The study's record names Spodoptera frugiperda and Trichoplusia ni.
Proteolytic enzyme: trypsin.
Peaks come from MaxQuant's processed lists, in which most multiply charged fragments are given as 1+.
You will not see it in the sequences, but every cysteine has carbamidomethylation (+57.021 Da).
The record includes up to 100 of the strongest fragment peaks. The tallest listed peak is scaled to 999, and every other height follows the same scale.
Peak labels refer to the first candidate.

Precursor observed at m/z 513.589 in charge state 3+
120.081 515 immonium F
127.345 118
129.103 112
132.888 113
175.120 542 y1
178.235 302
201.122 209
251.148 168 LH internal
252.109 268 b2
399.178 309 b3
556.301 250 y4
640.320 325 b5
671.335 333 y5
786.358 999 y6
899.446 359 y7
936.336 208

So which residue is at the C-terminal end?
That is arginine (R).

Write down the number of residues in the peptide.
A total of 12 residues.

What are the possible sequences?
HNFLQLDDMLHR (high)

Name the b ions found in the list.
b2, b3 and b5.

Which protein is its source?
GTPase-activating protein CdGAPr isoform X1 (LOC113498986, A0A7E5W374, Trichoplusia ni), residues 201 to 212.

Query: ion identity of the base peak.
It is y6 at m/z 786.358: the last 6 residues (DDMLHR), charge 1+.